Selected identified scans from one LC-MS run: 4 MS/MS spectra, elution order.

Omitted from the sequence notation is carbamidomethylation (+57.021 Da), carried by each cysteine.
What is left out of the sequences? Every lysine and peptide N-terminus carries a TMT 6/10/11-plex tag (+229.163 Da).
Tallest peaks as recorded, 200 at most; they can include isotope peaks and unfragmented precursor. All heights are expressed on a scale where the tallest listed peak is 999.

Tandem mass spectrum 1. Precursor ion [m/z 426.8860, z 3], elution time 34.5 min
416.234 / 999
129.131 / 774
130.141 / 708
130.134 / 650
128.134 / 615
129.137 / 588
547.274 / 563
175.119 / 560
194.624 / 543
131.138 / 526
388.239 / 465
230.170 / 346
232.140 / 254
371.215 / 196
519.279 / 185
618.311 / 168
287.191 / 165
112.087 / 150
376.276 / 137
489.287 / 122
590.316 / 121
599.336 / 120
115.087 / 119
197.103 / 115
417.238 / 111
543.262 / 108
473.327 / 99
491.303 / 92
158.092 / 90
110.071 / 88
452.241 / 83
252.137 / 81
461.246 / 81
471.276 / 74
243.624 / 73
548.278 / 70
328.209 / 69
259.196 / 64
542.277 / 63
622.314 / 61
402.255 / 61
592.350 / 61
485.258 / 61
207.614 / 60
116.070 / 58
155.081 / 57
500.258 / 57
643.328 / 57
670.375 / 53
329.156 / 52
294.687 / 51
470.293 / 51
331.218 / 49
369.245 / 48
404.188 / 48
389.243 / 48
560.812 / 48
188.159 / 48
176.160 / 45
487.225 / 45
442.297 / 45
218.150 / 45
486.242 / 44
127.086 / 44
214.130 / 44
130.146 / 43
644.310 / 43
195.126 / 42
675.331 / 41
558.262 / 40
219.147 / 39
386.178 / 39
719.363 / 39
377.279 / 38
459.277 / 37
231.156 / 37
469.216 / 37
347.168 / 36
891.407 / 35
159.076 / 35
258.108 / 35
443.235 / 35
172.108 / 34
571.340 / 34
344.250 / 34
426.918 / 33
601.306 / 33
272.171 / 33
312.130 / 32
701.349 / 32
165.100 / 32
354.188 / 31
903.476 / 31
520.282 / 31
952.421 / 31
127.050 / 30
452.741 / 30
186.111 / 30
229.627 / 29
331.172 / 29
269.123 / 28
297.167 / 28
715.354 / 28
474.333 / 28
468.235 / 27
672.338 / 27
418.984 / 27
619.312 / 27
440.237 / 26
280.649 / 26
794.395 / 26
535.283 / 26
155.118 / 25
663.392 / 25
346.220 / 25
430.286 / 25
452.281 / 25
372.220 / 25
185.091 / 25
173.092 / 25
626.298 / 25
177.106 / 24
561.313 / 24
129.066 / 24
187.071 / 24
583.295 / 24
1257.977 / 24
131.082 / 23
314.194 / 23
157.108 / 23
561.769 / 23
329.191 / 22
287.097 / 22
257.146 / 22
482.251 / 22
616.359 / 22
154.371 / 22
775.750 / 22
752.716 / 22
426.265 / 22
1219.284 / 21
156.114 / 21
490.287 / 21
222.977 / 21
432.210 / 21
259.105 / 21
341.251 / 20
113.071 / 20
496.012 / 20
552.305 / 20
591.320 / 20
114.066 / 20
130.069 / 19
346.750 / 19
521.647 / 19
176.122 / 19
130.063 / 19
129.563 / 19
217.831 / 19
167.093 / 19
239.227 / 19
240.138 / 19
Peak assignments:
175.119	y1
331.218	y2
388.239	y3
194.624	y3++
252.137	y4++
280.649	y5++
331.172	y6++
432.210	y8++
287.191	b1
416.234	b2
547.274	b3
618.311	b4
719.363	b5
891.407	b7
157.108	y1-H2O
158.092	y1-NH3
314.194	y2-NH3
371.215	y3-NH3
186.111	y3-NH3++
485.258	y4-H2O
486.242	y4-NH3
243.624	y4-NH3++
543.262	y5-NH3
643.328	y6-H2O
644.310	y6-NH3
715.354	y7-NH3
701.349	b5-H2O
259.196	a1
519.279	a3
590.316	a4
131.082	TG-CO internal
155.081	AT-H2O internal
159.076	TG internal
173.092	AT internal
214.130	GR internal
329.156	N[Deamidated]GR internal
386.178	GN[Deamidated]GR internal
112.087	imm(R-NH3)
230.170	whole tag
128.134	tag reporter
129.131	tag reporter
129.137	tag reporter
130.134	tag reporter
130.141	tag reporter
130.146	tag reporter
131.138	tag reporter
176.122	y1 13C
195.126	y3++ 13C
372.220	y3-NH3 13C
389.243	y3 13C
417.238	b2 13C
520.282	a3 13C
548.278	b3 13C
591.320	a4 13C
619.312	b4 13C
Best candidate: GEMATGN[Deamidated]GRR
Conf.: 99%
Molecular formula: C47[13C]4H88N17[15N]O18S; Cleavages seen: 9 of 9; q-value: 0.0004; Protein: Prefoldin subunit 3 (VBP1, P61758); Organism: Homo sapiens; Order taken from the database: none

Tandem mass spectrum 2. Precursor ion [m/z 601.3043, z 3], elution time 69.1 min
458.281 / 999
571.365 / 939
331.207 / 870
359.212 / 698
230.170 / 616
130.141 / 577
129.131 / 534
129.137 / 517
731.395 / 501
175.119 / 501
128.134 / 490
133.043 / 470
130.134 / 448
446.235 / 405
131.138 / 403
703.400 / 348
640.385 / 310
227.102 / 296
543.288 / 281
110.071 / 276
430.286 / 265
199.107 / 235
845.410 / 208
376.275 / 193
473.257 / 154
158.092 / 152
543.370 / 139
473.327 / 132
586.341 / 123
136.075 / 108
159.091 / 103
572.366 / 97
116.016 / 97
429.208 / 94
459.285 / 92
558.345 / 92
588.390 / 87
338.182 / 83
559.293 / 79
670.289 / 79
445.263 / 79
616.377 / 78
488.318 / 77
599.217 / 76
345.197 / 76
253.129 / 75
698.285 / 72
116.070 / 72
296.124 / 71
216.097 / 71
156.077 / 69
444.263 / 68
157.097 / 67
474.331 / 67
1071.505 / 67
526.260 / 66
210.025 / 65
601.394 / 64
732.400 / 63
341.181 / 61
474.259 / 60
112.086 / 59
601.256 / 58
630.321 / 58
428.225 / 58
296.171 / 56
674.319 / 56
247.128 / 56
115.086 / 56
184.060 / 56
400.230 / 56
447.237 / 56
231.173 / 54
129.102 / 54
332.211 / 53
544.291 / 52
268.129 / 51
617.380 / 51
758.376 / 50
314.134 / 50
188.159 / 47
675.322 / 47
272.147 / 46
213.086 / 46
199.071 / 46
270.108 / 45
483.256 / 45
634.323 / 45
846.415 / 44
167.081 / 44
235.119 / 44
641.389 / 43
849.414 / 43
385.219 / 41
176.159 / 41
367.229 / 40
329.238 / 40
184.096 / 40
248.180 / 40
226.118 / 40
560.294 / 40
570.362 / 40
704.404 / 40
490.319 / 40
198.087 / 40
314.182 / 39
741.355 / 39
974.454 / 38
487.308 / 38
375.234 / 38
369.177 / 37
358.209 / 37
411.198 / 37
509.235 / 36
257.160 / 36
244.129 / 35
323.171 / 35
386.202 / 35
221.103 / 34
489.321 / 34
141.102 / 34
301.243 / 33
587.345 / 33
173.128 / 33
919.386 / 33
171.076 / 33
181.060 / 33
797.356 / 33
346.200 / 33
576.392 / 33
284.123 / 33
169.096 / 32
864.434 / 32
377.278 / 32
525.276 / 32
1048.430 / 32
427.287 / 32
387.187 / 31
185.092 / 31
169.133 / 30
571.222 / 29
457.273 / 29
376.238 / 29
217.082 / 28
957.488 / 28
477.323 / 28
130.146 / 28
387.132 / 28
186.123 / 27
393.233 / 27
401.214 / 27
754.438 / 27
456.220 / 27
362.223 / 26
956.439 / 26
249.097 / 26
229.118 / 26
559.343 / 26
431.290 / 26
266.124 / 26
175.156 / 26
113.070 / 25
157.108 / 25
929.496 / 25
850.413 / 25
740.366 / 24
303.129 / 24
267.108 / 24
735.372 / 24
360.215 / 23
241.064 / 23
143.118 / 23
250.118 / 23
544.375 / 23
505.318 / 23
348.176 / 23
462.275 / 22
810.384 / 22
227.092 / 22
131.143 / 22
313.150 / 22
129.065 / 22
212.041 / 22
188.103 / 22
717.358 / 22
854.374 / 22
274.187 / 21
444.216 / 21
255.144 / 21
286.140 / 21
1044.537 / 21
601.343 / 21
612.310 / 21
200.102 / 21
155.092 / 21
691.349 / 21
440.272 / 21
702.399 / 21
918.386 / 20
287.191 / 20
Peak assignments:
175.119	y1
274.187	y2
331.207	y3
446.235	y4
543.288	y5
272.147	y5++
630.321	y6
758.376	y7
845.410	y8
974.454	y9
1071.505	y10
359.212	b1
458.281	b2
571.365	b3
731.395	b4
957.488	b6
157.108	y1-H2O
158.092	y1-NH3
257.160	y2-NH3
314.182	y3-NH3
428.225	y4-H2O
429.208	y4-NH3
526.260	y5-NH3
612.310	y6-H2O
740.366	y7-H2O
741.355	y7-NH3
956.439	y9-H2O
440.272	b2-H2O
430.286	a2
543.370	a3
703.400	a4
929.496	a6
129.102	GV-CO internal
157.097	GV internal
167.081	SP-H2O internal
185.092	SP internal
188.103	SQ-CO internal
198.087	SQ-H2O internal
199.071	ES-H2O internal
199.107	PE-CO internal
213.086	PN[Deamidated] internal
216.097	SQ internal
217.082	ES internal
227.102	PE internal
270.108	PN[Deamidated]G internal
296.124	PES-H2O internal
303.129	SQS internal
313.150	QSP internal
314.134	PES internal
369.177	PN[Deamidated]GV internal
387.132	CPE internal
112.086	imm(R-NH3)
133.043	imm(C(cam))
230.170	whole tag
128.134	tag reporter
129.131	tag reporter
129.137	tag reporter
130.134	tag reporter
130.141	tag reporter
130.146	tag reporter
131.138	tag reporter
131.143	tag reporter
231.173	whole tag 13C
332.211	y3 13C
360.215	b1 13C
431.290	a2 13C
447.237	y4 13C
459.285	b2 13C
544.291	y5 13C
544.375	a3 13C
572.366	b3 13C
704.404	a4 13C
732.400	b4 13C
846.415	y8 13C
Best candidate: EVLCPESQSPN[Deamidated]GVR
Conf.: 99%
Molecular formula: C72[13C]4H125N20[15N]O27S; Cleavages seen: 13 of 13; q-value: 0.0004; Protein: Ribosomal RNA processing protein 1 homolog B (RRP1B, Q14684); Organism: Homo sapiens; Order taken from the database: none

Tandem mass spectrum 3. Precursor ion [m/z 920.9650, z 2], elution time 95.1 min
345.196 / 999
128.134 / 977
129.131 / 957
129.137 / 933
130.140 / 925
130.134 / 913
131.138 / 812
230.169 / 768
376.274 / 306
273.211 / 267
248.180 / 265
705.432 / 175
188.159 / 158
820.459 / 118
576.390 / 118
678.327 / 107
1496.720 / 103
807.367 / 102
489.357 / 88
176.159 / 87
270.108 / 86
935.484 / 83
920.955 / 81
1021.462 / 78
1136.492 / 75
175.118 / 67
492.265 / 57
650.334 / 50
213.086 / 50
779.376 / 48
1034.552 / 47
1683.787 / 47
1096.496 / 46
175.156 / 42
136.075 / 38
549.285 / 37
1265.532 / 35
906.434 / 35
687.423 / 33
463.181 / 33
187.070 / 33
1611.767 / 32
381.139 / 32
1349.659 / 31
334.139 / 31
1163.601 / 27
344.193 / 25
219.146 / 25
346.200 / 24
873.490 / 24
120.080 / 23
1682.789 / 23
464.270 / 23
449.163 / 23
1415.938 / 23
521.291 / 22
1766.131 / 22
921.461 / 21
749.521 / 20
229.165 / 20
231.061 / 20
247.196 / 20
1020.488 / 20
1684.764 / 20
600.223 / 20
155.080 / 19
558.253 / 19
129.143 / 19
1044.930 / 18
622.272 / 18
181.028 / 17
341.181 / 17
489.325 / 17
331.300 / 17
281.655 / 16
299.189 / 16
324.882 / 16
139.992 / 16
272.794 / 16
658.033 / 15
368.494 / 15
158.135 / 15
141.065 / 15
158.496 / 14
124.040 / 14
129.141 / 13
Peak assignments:
376.274	y1
489.357	y2
576.390	y3
705.432	y4
820.459	y5
935.484	y6
1034.552	y7
1163.601	y8
1349.659	y10
1496.720	y11
345.196	b1
492.265	b2
549.285	b3
678.327	b4
807.367	b5
906.434	b6
1021.462	b7
1136.492	b8
1265.532	b9
687.423	y4-H2O
464.270	a2
521.291	a3
650.334	a4
779.376	a5
920.955	parent++
187.070	GE internal
231.061	DD internal
334.139	FGE internal
463.181	FGEE internal
120.080	imm(F)
230.169	whole tag
128.134	tag reporter
129.131	tag reporter
129.137	tag reporter
129.141	tag reporter
129.143	tag reporter
130.134	tag reporter
130.140	tag reporter
131.138	tag reporter
346.200	b1 13C
921.461	parent++ 13C
Best candidate: N[Deamidated]FGEEVDDESLK
Conf.: 99%
Molecular formula: C74[13C]8H127N15[15N]2O30; Cleavages seen: 11 of 11; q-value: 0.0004; Protein: Polyadenylate-binding protein 4 (PABPC4, Q13310); Organism: Homo sapiens; Order taken from the database: none

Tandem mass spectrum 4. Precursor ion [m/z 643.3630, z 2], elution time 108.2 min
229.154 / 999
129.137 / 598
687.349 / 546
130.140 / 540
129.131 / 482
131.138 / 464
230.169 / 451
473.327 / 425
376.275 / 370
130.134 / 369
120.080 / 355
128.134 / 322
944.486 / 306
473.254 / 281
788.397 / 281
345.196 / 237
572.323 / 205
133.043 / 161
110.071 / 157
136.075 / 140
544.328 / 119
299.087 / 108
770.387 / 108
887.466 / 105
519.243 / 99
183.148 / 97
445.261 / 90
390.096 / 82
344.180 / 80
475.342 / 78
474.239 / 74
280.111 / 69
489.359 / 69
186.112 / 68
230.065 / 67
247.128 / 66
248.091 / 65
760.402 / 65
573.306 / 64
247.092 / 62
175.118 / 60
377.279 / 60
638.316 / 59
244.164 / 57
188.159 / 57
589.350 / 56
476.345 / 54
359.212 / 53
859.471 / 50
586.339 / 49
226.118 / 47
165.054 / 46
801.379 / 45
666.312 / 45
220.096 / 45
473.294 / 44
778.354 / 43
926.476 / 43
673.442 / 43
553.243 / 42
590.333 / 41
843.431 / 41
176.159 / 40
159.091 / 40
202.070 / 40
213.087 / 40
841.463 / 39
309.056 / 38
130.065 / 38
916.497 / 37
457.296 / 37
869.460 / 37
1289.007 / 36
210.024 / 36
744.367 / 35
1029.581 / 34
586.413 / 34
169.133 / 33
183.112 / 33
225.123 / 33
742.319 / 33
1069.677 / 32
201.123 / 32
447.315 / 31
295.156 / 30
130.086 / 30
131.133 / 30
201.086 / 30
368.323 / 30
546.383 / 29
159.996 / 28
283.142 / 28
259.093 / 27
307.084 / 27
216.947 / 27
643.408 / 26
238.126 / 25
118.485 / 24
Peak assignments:
229.154	y2
345.196	b1
473.254	b2
572.323	b3
687.349	b4
788.397	b5
887.466	b6
944.486	b7
770.387	b5-H2O
869.460	b6-H2O
926.476	b7-H2O
445.261	a2
544.328	a3
760.402	a5
859.471	a6
916.497	a7
230.169	whole tag
128.134	tag reporter
129.131	tag reporter
129.137	tag reporter
130.134	tag reporter
130.140	tag reporter
131.133	tag reporter
131.138	tag reporter
Best candidate: DQVN[Deamidated]TVGIPI
Conf.: 98%
Molecular formula: C54[13C]4H97N12[15N]O19; Cleavages seen: 8 of 9; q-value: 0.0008; Protein: Ephrin type-A receptor 2 (EPHA2, P29317); Organism: Homo sapiens; Order taken from the database: P9-I10

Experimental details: Species of origin: Homo sapiens. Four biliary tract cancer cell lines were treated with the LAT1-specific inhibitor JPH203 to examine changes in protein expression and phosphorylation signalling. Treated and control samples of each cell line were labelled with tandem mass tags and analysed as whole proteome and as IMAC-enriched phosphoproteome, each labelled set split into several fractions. Proteolytic enzyme: trypsin. Run on Q Exactive.